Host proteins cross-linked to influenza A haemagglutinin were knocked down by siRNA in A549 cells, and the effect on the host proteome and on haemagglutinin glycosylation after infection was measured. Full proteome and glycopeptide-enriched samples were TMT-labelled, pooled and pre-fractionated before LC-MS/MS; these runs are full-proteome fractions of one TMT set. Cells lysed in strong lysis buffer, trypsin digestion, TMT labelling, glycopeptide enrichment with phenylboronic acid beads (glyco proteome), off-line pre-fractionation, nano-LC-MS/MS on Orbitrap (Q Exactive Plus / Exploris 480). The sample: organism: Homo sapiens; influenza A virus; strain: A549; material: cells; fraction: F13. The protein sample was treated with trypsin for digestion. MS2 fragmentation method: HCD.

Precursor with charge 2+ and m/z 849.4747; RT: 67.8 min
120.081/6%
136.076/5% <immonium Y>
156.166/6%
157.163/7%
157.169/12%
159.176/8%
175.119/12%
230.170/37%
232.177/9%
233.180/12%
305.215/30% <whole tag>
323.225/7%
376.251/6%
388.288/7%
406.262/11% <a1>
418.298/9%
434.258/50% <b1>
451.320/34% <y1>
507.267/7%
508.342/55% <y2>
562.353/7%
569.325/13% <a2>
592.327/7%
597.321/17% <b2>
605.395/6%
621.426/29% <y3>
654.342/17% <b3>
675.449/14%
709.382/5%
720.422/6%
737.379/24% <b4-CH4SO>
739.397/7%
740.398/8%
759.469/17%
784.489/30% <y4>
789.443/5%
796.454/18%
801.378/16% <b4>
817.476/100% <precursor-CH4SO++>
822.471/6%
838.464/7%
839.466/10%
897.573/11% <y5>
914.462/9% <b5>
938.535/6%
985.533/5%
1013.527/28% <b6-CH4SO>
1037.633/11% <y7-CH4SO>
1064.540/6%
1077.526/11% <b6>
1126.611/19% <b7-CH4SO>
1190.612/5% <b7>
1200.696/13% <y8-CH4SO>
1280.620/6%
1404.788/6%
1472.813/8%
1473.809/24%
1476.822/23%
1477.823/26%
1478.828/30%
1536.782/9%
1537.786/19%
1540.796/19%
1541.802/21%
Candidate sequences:
  [+304.2071]-EYGM[+15.9949]IYLGK[+304.2071]: 99%
Mods: a TMTpro tag on the N-terminus, oxidation on M4 and a TMTpro tag on K9
Formula: C66[13C]14H126N12[15N]4O21S
Explained intensity: 53%
Bond coverage: 8 of 8
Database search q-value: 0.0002
Species: Homo sapiens
Measured neutral mass: 1696.935 Da
Residues the ladder does not order: none